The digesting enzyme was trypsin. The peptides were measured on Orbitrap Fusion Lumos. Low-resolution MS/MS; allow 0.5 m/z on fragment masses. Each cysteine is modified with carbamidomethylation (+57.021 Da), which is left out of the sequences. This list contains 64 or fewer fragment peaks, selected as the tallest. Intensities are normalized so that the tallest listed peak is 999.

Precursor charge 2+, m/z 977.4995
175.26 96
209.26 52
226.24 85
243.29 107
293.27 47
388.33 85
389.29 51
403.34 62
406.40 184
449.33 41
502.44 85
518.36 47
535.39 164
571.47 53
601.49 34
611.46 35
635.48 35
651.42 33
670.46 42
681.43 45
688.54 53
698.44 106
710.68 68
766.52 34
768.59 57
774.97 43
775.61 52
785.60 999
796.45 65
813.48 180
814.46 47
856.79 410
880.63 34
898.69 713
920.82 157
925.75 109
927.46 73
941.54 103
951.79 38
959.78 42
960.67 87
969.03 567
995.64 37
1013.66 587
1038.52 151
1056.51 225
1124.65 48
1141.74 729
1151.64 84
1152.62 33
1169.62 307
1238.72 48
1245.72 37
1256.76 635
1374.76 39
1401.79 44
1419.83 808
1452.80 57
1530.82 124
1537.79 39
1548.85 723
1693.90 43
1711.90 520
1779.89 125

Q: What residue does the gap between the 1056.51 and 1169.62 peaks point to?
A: gap=113.11; residue=leucine or isoleucine (L/I); residue mass=113.08

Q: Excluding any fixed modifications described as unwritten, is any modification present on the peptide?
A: No reportable modification.

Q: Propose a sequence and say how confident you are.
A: NKYEYDKDIPSVVLDR
Reliability: 0.99

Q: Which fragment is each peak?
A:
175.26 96 y_1
209.26 52 none
226.24 85 b_2-NH3
243.29 107 b_2
293.27 47 none
388.33 85 b_3-H2O
389.29 51 none
403.34 62 y_3
406.40 184 b_3
449.33 41 none
502.44 85 y_4
518.36 47 b_4-NH3
535.39 164 b_4
571.47 53 y_10++
601.49 34 y_5
611.46 35 none
635.48 35 none
651.42 33 none
670.46 42 none
681.43 45 b_5-NH3
688.54 53 y_6
698.44 106 b_5
710.68 68 y_12++
766.52 34 none
768.59 57 y_7-NH3
774.97 43 y_13++
775.61 52 none
785.60 999 y_7
796.45 65 b_6-NH3
813.48 180 b_6
814.46 47 b_6 13C
856.79 410 y_14++
880.63 34 y_8-H2O
898.69 713 y_8
920.82 157 y_15++
925.75 109 none
927.46 73 none
941.54 103 b_7
951.79 38 none
959.78 42 none
960.67 87 none
969.03 567 none
995.64 37 y_9-H2O
1013.66 587 y_9
1038.52 151 b_8-H2O
1056.51 225 b_8
1124.65 48 y_10-NH3
1141.74 729 y_10
1151.64 84 b_9-H2O
1152.62 33 none
1169.62 307 b_9
1238.72 48 none
1245.72 37 none
1256.76 635 y_11
1374.76 39 none
1401.79 44 y_12-H2O
1419.83 808 y_12
1452.80 57 b_12
1530.82 124 y_13-H2O
1537.79 39 none
1548.85 723 y_13
1693.90 43 y_14-H2O
1711.90 520 y_14
1779.89 125 b_15

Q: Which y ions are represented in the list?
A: y1, y3, y4, y5, y6, y7, y8, y9, y10, y11, y12, y13, y14 and y15.

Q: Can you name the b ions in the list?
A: b2, b3, b4, b5, b6, b7, b8, b9, b12 and b15.